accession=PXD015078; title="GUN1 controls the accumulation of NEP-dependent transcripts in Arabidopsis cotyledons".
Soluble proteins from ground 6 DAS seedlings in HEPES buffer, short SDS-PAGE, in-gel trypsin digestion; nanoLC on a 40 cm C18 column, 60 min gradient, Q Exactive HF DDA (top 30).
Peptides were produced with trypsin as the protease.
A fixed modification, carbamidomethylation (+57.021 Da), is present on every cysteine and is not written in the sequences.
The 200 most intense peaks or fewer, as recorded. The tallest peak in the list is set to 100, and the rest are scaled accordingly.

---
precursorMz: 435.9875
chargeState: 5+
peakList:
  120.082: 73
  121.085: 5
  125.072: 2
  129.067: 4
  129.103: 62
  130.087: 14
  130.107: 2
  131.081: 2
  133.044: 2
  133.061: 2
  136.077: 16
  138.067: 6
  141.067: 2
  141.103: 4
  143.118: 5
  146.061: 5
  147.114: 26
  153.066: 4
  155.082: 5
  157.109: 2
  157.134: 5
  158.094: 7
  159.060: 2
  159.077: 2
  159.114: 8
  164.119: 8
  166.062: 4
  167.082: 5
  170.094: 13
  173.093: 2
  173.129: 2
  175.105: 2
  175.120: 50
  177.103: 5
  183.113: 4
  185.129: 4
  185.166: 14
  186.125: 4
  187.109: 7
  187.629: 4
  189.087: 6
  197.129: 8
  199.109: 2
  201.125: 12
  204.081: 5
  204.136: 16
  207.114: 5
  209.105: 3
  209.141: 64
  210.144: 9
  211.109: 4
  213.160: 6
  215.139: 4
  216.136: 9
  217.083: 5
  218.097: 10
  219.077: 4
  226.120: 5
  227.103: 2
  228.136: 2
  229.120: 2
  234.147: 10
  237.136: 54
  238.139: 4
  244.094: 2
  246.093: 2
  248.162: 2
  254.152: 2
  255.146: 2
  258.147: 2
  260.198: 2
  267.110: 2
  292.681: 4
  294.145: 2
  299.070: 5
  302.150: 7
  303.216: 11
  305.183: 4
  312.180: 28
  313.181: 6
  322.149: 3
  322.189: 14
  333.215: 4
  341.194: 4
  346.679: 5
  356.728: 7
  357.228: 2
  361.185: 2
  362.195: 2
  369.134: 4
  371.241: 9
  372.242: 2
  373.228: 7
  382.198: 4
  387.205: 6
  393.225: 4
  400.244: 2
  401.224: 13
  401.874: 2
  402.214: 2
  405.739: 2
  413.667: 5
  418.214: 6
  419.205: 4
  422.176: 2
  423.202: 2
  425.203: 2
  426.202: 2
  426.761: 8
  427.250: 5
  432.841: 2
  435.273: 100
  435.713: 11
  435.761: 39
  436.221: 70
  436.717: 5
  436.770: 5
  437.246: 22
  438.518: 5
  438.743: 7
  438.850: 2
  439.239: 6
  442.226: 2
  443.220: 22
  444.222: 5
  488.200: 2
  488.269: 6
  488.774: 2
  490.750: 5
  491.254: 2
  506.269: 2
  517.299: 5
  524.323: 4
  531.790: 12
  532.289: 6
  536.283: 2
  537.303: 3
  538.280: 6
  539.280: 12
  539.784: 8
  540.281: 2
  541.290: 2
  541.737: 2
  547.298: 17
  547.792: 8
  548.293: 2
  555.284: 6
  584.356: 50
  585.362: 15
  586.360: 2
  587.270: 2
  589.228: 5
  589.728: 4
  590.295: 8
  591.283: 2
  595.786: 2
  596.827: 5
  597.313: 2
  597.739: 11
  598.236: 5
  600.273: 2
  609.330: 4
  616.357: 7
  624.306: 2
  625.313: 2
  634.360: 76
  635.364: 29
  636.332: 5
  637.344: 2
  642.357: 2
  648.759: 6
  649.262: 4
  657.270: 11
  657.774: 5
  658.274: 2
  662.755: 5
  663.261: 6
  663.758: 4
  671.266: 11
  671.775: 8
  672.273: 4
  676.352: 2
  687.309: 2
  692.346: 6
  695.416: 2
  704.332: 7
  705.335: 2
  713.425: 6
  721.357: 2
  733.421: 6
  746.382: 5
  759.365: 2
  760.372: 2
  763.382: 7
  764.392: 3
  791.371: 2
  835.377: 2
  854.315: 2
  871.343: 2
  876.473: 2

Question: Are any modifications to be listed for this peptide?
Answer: No modification to report.

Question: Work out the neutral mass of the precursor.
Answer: Subtract 1.00728 from the m/z and multiply the result by 5: 2174.901 Da.

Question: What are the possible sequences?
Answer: CAHHNNHHEGFMNFMHR
ID confidence: almost certain

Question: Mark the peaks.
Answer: 120.082 (immonium F) | 121.085 (immonium F isotope) | 133.044 (a(1)) | 157.109 (y(1)-H2O) | 158.094 (y(1)-NH3) | 175.120 (y(1)) | 204.081 (a(2)) | 312.180 (y(2)) | 313.181 (y(2) isotope) | 369.134 (b(3)) | 443.220 (y(3)) | 444.222 (y(3) isotope) | 589.228 (b(10)-NH3(2+)) | 589.728 (b(10)-NH3(2+) isotope) | 590.295 (y(4)) | 597.739 (b(10)(2+)) | 598.236 (b(10)(2+) isotope) | 662.755 (b(11)-NH3(2+)) | 663.261 (b(11)-NH3(2+) isotope) | 663.758 (b(11)-NH3(2+) 2nd isotope) | 671.266 (b(11)(2+)) | 687.309 (y(5)-NH3) | 704.332 (y(5)) | 705.335 (y(5) isotope) | 835.377 (y(6)) | 854.315 (b(7)-NH3) | 871.343 (b(7))

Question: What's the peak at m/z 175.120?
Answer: m/z 175.120 is assigned as y(1), that is, the last residue (R), charge 1+.